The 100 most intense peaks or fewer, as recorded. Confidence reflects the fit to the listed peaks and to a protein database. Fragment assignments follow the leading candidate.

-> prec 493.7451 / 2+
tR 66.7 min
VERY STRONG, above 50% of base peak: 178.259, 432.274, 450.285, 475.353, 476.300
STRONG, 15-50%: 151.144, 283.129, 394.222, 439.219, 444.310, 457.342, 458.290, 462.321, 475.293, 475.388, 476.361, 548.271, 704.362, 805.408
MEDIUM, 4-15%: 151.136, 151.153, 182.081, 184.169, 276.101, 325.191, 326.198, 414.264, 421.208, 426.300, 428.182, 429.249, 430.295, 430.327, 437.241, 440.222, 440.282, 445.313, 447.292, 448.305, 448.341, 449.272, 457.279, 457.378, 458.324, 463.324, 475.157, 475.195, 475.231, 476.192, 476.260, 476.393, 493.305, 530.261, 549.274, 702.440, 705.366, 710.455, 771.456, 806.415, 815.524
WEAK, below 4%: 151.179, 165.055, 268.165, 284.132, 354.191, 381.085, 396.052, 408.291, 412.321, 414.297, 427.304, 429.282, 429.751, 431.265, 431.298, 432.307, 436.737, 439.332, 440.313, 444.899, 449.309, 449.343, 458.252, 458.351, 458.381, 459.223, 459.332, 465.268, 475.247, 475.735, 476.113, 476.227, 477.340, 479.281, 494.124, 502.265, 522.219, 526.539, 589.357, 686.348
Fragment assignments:
- 182.081: y(1)
- 283.129: y(2)
- 284.132: y(2) M+1
- 421.208: y(4)-H2O
- 439.219: y(4)
- 440.222: y(4) M+1
- 530.261: b(5)-H2O
- 548.271: b(5)
- 549.274: b(5) M+1
- 686.348: b(7)-H2O
- 704.362: b(7)
- 705.366: b(7) M+1
- 805.408: b(8)
- 806.415: b(8) M+1
Peptide call: ETFGLGVTY
Certainty: 90%
Formula: C46H67N9O15
Explained intensity: 18%
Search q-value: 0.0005
From protein: Microtubule-associated protein 2 (MAP2, P11137)
Residues: 988-996
Neutral mass: 985.476 Da

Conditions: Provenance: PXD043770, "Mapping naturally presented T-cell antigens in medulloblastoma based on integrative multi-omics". The biological source of the sample is Homo sapiens. Experimental condition: material: brain tumor tissue; clinical group: medulloblastoma; extract: HLA class I immunoprecipitation (W6/32). The spectra come from peptides that were not subjected to protease digestion. Mass spectrometer Orbitrap Fusion Lumos, fragmentation CID.